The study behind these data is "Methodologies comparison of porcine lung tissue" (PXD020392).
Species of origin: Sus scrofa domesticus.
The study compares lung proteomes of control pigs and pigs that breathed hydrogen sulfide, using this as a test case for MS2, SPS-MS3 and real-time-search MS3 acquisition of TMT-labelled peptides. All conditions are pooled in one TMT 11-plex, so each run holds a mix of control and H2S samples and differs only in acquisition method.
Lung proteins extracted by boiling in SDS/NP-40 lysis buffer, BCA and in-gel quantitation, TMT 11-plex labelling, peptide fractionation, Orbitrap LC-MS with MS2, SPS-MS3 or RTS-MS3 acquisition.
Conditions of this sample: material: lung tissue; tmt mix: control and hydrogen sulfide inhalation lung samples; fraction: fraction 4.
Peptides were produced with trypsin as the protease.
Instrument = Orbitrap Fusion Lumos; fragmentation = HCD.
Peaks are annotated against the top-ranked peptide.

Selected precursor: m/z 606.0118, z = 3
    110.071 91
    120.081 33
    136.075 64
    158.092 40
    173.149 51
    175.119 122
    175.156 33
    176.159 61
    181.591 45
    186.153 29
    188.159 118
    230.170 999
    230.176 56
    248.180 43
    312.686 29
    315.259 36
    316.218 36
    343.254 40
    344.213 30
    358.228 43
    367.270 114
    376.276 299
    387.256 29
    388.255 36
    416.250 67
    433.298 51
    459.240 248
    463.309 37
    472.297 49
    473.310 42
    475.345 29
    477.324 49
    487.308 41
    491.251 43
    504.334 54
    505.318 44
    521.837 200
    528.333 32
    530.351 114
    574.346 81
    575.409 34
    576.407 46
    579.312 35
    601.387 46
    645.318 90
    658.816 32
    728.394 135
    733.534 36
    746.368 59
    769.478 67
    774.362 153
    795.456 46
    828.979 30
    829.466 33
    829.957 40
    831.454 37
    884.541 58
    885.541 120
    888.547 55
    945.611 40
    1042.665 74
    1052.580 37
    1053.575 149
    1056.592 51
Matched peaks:
ion	m/z
y1+ +K(tmt)	376.276
y2+ +K(tmt)	733.534
y2++	367.270
y4+ +PD	945.611
y4++	473.310
y5+ +P	1042.665
y5++	521.837
b1+ +(tmt)-N	344.213
b2+ +D	459.240
b3+ +W	645.318
b4+ +E	774.362
y8-NH3++	728.394
a1+	316.218
a4+	746.368
intact tag	230.170
Peptide: (tmt)-NDWEPPDK(tmt)K(tmt) (99%)
Elemental formula: C74[13C]12H133N16[15N]3O23
Theoretical neutral mass: 1815.0135 Da
Precursor error: +0.0 ppm
Share of listed intensity explained: 50%
Backbone bonds with an ion: 7 of 8
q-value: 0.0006
Precursor neutral mass: 1815.014 Da